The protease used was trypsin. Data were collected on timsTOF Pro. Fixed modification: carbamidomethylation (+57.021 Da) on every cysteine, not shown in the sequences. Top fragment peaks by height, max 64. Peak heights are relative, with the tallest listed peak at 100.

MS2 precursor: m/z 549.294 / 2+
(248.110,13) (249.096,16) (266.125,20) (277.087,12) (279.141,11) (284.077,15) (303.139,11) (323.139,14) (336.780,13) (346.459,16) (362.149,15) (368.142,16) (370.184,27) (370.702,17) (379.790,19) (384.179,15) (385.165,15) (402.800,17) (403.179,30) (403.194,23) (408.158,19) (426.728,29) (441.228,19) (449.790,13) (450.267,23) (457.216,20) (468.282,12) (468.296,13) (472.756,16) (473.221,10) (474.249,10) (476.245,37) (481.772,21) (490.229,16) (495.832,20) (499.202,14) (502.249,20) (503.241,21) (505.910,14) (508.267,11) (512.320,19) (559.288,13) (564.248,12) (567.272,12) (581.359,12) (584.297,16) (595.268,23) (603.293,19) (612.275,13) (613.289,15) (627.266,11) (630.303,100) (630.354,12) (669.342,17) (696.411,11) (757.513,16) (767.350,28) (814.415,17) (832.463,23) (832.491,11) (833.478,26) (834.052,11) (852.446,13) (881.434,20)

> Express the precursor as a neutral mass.
In daltons, 1096.573, from (m/z − 1.00728) × 2.

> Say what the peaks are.
468.296 is y4, 832.491 is y7, 266.125 is b2, 403.179 is b3, 630.303 is b5, 476.245 is b8++, 248.110 is b2-H2O, 249.096 is b2-NH3, 613.289 is b5-NH3, 502.249 is int HNIH

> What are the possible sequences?
HQHNIHLAK 85%; or another sequence or form 15%

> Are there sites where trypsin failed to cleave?
There are none.

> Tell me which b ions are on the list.
b2, b3, b5 and b8.